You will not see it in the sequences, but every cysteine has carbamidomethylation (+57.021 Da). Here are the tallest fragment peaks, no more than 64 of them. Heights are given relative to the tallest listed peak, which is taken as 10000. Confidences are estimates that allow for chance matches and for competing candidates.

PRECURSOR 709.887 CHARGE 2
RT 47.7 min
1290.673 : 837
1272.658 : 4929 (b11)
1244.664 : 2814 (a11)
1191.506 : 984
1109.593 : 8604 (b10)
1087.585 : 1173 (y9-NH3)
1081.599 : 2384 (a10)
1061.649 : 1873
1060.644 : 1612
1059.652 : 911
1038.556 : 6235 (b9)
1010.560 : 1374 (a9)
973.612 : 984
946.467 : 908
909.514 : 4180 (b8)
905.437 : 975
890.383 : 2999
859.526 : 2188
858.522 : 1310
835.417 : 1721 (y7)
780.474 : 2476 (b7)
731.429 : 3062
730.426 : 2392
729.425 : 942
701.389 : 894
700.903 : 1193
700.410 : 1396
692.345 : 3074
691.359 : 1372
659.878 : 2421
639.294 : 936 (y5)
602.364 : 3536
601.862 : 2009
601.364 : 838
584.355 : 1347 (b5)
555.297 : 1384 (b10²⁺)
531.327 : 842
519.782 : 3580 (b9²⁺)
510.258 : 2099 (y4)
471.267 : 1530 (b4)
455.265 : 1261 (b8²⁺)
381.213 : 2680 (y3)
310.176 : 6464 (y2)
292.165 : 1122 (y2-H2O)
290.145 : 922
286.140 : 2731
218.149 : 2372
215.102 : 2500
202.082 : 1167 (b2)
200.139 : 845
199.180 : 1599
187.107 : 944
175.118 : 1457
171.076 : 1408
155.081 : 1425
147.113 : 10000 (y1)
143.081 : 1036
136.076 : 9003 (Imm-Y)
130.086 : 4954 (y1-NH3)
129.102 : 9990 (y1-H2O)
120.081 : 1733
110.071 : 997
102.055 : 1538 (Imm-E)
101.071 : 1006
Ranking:
#1 SNLRLPVEEAYK (99%)
Mods: none; Monoisotopic mass: 1417.7565 Da; Intensity explained: 61%; Bonds covered: 8 of 11; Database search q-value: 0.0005; Protein match: Desmoplakin (DSP, P15924); Residues: 2306-2317; Neutral mass: 1417.759 Da; Peptide ends: one end was not made by the enzyme; Residues whose order the peaks leave open: S1-N2, L3-R4, P6-V7

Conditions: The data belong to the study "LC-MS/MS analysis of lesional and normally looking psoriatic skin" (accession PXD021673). Derived from Homo sapiens. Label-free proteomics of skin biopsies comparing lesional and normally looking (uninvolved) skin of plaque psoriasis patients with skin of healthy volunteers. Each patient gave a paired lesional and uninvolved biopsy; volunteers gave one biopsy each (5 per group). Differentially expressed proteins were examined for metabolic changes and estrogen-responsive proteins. Conditions of this sample: material: healthy skin; clinical group: healthy volunteer. Digestion was done with trypsin. Setup: Q Exactive, HCD.